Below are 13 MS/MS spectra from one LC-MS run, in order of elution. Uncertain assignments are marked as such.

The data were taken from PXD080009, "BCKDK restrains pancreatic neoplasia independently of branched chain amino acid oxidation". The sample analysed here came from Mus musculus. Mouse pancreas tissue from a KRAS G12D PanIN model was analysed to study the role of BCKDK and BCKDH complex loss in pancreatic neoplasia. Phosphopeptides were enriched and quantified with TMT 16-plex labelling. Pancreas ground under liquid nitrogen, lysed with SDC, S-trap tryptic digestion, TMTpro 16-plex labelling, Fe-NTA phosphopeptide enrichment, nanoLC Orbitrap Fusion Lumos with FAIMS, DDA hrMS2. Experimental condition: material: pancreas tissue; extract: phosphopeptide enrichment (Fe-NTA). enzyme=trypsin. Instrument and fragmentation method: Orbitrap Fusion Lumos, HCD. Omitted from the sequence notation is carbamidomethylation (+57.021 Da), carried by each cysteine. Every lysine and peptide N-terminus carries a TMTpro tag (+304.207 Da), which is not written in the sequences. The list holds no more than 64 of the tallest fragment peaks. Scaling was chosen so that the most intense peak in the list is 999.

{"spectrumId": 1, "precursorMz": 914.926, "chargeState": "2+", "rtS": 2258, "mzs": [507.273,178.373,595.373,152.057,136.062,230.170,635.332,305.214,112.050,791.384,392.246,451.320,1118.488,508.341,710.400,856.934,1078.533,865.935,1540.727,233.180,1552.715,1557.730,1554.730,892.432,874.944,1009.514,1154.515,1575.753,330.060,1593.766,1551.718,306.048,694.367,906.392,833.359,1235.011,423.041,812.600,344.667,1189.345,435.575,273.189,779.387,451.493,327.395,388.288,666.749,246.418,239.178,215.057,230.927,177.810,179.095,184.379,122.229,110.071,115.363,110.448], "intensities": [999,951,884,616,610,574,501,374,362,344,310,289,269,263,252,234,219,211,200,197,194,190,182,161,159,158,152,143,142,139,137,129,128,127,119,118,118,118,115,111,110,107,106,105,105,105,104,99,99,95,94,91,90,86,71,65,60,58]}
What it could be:
1. SDQSS(+79.97)TEDSGK [65%]
2. SDQSST(+79.97)EDSGK [20%]
3. SDQS(+79.97)STEDSGK [15%]
The fragments leave the site open.
Explained peaks for the first candidate: 507.27 b2 | 595.37 y3 | 635.33 b3 | 305.21 cleaved tag | 791.38 b5-H3PO4 | 392.25 b1 | 451.32 y1 | 508.34 y2 | 710.40 y4 | 865.94 precursor-H3PO4 2+ | 892.43 b6-H3PO4 | 1009.51 y7-H3PO4

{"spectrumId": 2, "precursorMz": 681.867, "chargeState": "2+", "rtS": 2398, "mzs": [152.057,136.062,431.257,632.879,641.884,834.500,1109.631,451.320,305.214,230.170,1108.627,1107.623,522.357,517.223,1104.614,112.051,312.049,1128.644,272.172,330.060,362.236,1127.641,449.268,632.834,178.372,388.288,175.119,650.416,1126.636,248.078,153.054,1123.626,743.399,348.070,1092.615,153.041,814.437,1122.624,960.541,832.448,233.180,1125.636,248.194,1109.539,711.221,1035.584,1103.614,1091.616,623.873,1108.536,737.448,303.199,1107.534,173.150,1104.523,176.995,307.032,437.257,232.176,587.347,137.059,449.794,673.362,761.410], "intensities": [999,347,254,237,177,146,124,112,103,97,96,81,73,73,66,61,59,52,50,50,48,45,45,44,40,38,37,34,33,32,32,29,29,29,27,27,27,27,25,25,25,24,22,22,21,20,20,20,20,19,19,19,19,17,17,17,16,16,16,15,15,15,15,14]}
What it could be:
1. GS(+79.97)PSQAK [99%]
Explained peaks: 431.26 b2-H3PO4 | 632.88 precursor-H3PO4 2+ | 834.50 y5 | 451.32 y1 | 305.21 cleaved tag | 522.36 y2 | 362.24 b1 | 650.42 y3 | 743.40 b5-H3PO4 | 814.44 b6-H3PO4 | 737.45 y4

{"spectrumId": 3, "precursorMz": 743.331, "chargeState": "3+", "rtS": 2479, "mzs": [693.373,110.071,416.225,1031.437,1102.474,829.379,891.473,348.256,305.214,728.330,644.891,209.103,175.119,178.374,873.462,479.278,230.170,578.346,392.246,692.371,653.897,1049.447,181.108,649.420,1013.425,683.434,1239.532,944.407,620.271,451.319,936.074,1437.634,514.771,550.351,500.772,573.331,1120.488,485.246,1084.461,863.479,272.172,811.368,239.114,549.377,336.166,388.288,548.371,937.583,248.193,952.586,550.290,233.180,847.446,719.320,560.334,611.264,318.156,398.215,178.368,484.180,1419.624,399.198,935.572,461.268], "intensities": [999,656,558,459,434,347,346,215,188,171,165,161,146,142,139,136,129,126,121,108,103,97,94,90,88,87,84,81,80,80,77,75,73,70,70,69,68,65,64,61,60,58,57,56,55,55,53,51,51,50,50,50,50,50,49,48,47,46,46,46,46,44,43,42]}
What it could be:
1. SSVDPTHASDTGGES(+79.97)PGSR [99%]
Explained peaks: 693.37 b4 | 110.07 H immonium | 416.23 y4 | 1031.44 y11-H3PO4 | 1102.47 y12-H3PO4 | 829.38 y9-H3PO4 | 891.47 b6 | 305.21 cleaved tag | 728.33 y8-H3PO4 | 209.10 int HA | 175.12 y1 | 873.46 b6-H2O | 479.28 b2 | 578.35 b3 | 392.25 b1 | 181.11 int HA-CO | 1239.53 y13-H3PO4 | 944.41 y10-H3PO4 | 620.27 y13-H3PO4 2+ | 1437.63 y15-H3PO4 | 514.77 b7 2+ | 550.35 a3 | 485.25 y5-H3PO4 | 863.48 a6 | 239.11 int TH | 336.17 int PTH | 550.29 b8 2+ | 719.32 y15-H3PO4 2+ | 560.33 b3-H2O | 318.16 int PTH-H2O | 398.22 y4-H2O | 399.20 y4-NH3 | 461.27 b2-H2O

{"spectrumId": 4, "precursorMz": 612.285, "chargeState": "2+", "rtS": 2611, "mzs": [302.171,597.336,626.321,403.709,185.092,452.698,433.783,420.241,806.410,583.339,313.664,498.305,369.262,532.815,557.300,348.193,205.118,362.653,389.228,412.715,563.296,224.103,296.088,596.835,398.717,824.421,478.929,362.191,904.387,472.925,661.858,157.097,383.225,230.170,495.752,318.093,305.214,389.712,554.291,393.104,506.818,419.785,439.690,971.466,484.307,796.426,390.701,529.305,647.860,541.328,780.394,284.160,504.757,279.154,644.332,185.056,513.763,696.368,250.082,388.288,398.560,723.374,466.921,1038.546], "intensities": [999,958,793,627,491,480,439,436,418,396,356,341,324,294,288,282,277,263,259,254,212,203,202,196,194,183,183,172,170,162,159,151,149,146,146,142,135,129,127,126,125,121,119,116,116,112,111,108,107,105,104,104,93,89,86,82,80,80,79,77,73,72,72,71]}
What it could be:
1. DHS(+79.97)PTPSV [98%]
Explained peaks: 302.17 y3 | 626.32 b3-H3PO4 | 452.70 b5-H2O 2+ | 420.24 b1 | 557.30 b2 | 205.12 y2 | 412.72 b5-H3PO4 2+ | 563.30 precursor-H3PO4 2+ | 824.42 b5-H3PO4 | 362.19 b4-H3PO4 2+ | 904.39 b5-H2O | 305.21 cleaved tag | 529.31 a2 | 284.16 y3-H2O | 504.76 b7-H3PO4 2+ | 723.37 b4-H3PO4

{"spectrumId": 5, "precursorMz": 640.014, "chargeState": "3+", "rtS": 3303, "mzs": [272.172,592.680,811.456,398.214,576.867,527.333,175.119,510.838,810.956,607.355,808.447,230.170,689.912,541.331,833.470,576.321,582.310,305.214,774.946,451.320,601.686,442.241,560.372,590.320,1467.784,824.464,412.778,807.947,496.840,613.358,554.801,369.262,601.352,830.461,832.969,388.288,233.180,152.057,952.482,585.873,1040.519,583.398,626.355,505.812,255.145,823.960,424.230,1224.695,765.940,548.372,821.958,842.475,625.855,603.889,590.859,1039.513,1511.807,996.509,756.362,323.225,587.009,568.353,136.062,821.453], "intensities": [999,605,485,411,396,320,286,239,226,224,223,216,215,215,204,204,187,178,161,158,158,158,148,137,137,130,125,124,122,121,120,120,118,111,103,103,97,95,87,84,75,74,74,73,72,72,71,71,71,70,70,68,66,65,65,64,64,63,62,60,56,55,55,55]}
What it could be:
1. KSPVVSGDTS(+79.97)PR [98%]
Explained peaks: 272.17 y2 | 175.12 y1 | 510.84 b4 2+ | 607.36 precursor-H3PO4 3+ | 689.91 b8 2+ | 305.21 cleaved tag | 774.95 b10-H3PO4 2+ | 442.24 y4-H3PO4 | 560.37 b5 2+ | 412.78 b2 2+ | 369.26 b1 2+ | 255.15 y2-NH3 | 603.89 b6 2+ | 996.51 y10-H3PO4

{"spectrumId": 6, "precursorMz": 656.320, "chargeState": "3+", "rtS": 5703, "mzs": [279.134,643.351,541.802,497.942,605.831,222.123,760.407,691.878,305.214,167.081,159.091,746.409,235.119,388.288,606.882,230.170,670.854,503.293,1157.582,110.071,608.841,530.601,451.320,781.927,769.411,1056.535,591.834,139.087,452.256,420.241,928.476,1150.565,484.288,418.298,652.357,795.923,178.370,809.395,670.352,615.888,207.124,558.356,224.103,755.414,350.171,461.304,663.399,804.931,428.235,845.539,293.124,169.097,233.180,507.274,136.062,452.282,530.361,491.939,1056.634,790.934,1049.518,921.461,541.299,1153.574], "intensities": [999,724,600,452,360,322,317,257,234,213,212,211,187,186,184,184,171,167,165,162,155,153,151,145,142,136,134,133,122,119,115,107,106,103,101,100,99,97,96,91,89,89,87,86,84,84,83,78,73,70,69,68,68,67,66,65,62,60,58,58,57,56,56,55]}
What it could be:
1. LSSAWRPNS(+79.97)PHAPY [99%]
Explained peaks: 279.13 y2 | 643.35 b9-H3PO4 2+ | 760.41 b11-H3PO4 2+ | 691.88 b10-H3PO4 2+ | 305.21 cleaved tag | 159.09 W immonium | 503.29 b6 2+ | 110.07 H immonium | 608.84 b8 2+ | 418.30 b1 | 795.92 b12-H3PO4 2+ | 809.40 b11 2+ | 350.17 y3 | 663.40 b4

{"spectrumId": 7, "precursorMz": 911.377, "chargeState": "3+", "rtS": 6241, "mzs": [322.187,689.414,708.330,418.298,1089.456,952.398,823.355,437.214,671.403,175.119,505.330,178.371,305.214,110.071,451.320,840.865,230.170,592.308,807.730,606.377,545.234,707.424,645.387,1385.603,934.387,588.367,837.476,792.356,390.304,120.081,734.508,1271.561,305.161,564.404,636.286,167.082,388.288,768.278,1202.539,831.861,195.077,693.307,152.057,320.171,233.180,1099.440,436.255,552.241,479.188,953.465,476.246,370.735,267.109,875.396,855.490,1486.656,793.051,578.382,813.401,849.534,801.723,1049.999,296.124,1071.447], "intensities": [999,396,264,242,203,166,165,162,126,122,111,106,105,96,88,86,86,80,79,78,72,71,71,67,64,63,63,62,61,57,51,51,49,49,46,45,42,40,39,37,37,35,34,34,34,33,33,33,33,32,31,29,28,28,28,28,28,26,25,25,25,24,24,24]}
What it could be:
1. LSTT(+79.97)PS(+79.97)PTNS(+79.97)LHEDGVDDFR [98%]
Explained peaks: 322.19 y2 | 689.41 b4-H3PO4 | 708.33 y6 | 418.30 b1 | 1089.46 y9 | 952.40 y8 | 823.36 y7 | 437.21 y3 | 175.12 y1 | 505.33 b2 | 305.21 cleaved tag | 110.07 H immonium | 606.38 b3 | 545.23 y9 2+ | 1385.60 y12-H3PO4 | 934.39 y8-H2O | 588.37 b3-H2O | 792.36 y14-H3PO4 2+ | 390.30 a1 | 120.08 F immonium | 1271.56 y11-H3PO4 | 305.16 y2-NH3 | 636.29 y11-H3PO4 2+ | 1202.54 y10 | 693.31 y12-H3PO4 2+ | 552.24 y4 | 953.47 b6-H3PO4 | 267.11 int HE | 1486.66 y13-H3PO4 | 578.38 a3 | 1071.45 y9-H2O

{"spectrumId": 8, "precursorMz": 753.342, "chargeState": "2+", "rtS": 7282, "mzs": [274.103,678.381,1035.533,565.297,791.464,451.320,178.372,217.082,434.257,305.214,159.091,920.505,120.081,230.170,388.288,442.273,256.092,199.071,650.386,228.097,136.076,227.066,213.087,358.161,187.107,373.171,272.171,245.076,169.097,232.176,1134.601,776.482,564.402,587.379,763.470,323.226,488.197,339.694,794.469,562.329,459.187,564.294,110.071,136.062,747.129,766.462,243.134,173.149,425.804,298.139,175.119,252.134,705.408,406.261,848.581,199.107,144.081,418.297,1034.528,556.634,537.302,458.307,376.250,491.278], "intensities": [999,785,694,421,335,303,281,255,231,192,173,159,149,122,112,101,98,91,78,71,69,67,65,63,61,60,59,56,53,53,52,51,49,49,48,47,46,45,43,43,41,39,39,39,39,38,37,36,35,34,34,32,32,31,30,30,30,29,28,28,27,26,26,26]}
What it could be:
1. EMLLEDVGS(+79.97)E [99%]
Explained peaks: 274.10 y3-H3PO4 | 678.38 b3 | 1035.53 b6 | 565.30 b2 | 791.46 b4 | 217.08 y2-H3PO4 | 434.26 b1 | 305.21 cleaved tag | 920.51 b5 | 650.39 a3 | 227.07 int ED-H2O | 358.16 int LED | 373.17 y4-H3PO4 | 245.08 int ED | 1134.60 b7 | 763.47 a4 | 488.20 y5-H3PO4 | 243.13 int LE | 406.26 a1 | 537.30 a2

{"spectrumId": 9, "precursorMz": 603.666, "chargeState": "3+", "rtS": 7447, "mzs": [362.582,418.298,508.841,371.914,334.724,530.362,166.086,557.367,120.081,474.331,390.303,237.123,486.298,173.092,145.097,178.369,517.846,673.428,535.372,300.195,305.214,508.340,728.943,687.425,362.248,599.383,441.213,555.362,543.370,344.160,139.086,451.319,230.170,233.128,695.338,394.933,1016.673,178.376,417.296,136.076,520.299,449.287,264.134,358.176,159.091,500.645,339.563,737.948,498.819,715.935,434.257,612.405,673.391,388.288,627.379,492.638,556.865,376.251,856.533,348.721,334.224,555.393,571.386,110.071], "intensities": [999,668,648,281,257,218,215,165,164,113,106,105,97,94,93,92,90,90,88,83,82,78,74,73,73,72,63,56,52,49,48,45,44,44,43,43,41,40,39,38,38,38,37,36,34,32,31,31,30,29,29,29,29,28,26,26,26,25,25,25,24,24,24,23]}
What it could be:
1. LPKS(+79.97)PPYTAF [99%]
Explained peaks: 418.30 b1 | 508.84 b4-H3PO4 2+ | 166.09 y1 | 557.37 b5-H3PO4 2+ | 120.08 F immonium | 474.33 b3 2+ | 390.30 a1 | 237.12 y2 | 305.21 cleaved tag | 687.43 b7-H3PO4 2+ | 695.34 y6 | 1016.67 b4-H3PO4 | 136.08 Y immonium | 358.18 int PPY | 737.95 b8-H3PO4 2+

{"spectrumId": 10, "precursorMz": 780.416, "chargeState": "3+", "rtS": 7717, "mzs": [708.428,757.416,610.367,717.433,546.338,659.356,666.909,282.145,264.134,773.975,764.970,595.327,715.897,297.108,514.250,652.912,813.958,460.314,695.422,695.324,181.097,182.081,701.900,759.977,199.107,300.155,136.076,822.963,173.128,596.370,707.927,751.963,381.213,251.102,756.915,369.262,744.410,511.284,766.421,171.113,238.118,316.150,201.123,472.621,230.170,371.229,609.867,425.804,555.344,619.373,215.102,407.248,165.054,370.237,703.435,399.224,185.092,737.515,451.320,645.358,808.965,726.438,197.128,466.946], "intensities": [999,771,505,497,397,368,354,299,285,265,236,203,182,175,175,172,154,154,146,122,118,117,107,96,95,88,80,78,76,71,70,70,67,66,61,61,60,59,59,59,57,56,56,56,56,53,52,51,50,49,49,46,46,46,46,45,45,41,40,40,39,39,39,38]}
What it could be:
1. KLS(+79.97)GDQITLPTTVDY [99%]
Explained peaks: 757.42 b8-H2O 2+ | 610.37 b6-H3PO4 2+ | 717.43 b8-H3PO4 2+ | 546.34 b5-H3PO4 2+ | 659.36 b6 2+ | 666.91 b7-H3PO4 2+ | 282.15 int PTT-H2O | 773.98 b9-H3PO4 2+ | 595.33 b5 2+ | 715.90 b7 2+ | 297.11 y2 | 514.25 int PTTVD | 813.96 b9-H2O 2+ | 460.31 b3-H3PO4 2+ | 695.32 y6 | 181.10 int PT-H2O | 182.08 y1 | 199.11 int PT | 300.16 int PTT | 136.08 Y immonium | 822.96 b9 2+ | 173.13 int TV-CO | 369.26 b1 2+ | 766.42 b8 2+ | 171.11 int PT-CO | 316.15 int TVD | 201.12 int TV | 425.80 b2 2+ | 215.10 int VD | 399.22 int PTTV | 737.52 b1

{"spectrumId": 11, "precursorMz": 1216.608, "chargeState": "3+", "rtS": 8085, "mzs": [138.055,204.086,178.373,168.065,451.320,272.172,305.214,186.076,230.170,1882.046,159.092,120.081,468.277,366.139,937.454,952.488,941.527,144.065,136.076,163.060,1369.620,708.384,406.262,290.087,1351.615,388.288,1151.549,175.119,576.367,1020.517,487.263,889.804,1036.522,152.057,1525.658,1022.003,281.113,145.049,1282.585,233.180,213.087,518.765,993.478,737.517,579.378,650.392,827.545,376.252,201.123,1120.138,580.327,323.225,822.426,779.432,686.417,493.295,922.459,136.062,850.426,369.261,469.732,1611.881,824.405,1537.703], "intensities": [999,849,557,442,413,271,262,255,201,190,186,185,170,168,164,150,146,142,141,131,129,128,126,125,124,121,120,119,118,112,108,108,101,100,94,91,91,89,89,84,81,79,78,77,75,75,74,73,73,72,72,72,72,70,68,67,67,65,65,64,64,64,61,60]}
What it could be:
1. TSSQNDVDMSWIPQETLNQINKAS(+79.97)PR [85%]
2. TSSQNDVDMSWIPQET(+79.97)LNQINKASPR [10%]
The fragments leave the site open.
Explained peaks for the first candidate: 272.17 y2 | 305.21 cleaved tag | 1882.05 y14-H3PO4 | 159.09 W immonium | 937.45 b6 | 941.53 y14-H3PO4 2+ | 1369.62 b10 | 708.38 b4 | 406.26 b1 | 1351.62 b10-H2O | 1151.55 b8 | 175.12 y1 | 1036.52 b7 | 1282.59 b9 | 580.33 b3 | 822.43 b5 | 493.30 b2 | 1537.70 b11-H2O

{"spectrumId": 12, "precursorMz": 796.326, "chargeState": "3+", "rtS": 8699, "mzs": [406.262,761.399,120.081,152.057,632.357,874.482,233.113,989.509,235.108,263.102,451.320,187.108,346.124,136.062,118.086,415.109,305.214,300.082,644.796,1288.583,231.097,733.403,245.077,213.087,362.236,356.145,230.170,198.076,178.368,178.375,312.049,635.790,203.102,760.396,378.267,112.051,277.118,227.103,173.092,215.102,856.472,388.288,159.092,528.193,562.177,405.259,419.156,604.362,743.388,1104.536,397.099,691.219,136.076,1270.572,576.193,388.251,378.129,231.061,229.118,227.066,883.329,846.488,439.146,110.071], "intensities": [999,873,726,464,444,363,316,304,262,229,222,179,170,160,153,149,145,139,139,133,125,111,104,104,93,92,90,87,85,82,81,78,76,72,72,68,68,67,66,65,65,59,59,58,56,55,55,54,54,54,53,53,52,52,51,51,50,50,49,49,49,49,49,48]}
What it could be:
1. TPEELDDS(+79.97)DFETEDFDV [98%]
Explained peaks: 406.26 b1 | 761.40 b4 | 120.08 F immonium | 632.36 b3 | 874.48 b5 | 233.11 y2 | 989.51 b6 | 235.11 int DF-CO | 263.10 int DF | 346.12 int TED | 118.09 y1 | 305.21 cleaved tag | 1288.58 b9-H3PO4 | 231.10 int ET | 733.40 a4 | 245.08 int ED | 213.09 int ET-H2O | 356.15 int PEE | 203.10 int ET-CO | 378.27 a1 | 277.12 int FE | 227.10 int PE | 215.10 y2-H2O | 856.47 b5-H2O | 604.36 a3 | 743.39 b4-H2O | 1104.54 b7 | 378.13 int DFD | 231.06 int DD | 229.12 int LD | 227.07 int ED-H2O | 846.49 a5

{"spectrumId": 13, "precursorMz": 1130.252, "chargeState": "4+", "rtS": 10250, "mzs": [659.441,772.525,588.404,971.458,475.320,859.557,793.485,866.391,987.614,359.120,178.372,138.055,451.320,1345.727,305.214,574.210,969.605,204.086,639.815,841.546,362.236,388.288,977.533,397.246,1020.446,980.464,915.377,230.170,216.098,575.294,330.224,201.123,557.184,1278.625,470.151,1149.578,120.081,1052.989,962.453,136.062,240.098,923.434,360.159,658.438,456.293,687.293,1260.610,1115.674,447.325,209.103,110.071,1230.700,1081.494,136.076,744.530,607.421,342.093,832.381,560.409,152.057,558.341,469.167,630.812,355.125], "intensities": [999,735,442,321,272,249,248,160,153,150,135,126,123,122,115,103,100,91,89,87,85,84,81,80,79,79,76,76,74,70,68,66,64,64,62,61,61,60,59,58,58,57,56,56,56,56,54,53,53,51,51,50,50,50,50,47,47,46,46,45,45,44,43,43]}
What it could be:
1. GLLALSQQDDLMDLTSNYPLS(+79.97)AS(+79.97)EDEGDS(+79.97)DGERK [15%]
2. GLLALSQQDDLMDLTS(+79.97)NYPLSAS(+79.97)EDEGDS(+79.97)DGERK [15%]
3. GLLALSQQDDLMDLTS(+79.97)NYPLS(+79.97)ASEDEGDS(+79.97)DGERK [15%]
4. GLLALSQQDDLMDLT(+79.97)SNYPLSAS(+79.97)EDEGDS(+79.97)DGERK [5%]
5. something else [50%]
The fragments leave the site open.
Explained peaks for the first candidate: 659.44 b4 | 772.53 b5 | 588.40 b3 | 475.32 b2 | 859.56 b6 | 793.49 y4 | 987.61 b7 | 359.12 int QDD | 451.32 y1 | 1345.73 b10 | 305.21 cleaved tag | 969.61 b7-H2O | 639.82 y9-H3PO4 2+ | 841.55 b6-H2O | 362.24 b1 | 977.53 y6-H3PO4 | 397.25 y4 2+ | 216.10 int SQ | 575.29 y8-H3PO4 2+ | 201.12 int LS | 1278.63 y9-H3PO4 | 1149.58 y8-H3PO4 | 360.16 int DLM | 1115.67 b8 | 447.33 a2 | 1230.70 b9 | 136.08 Y immonium | 744.53 a5 | 607.42 y2 | 560.41 a3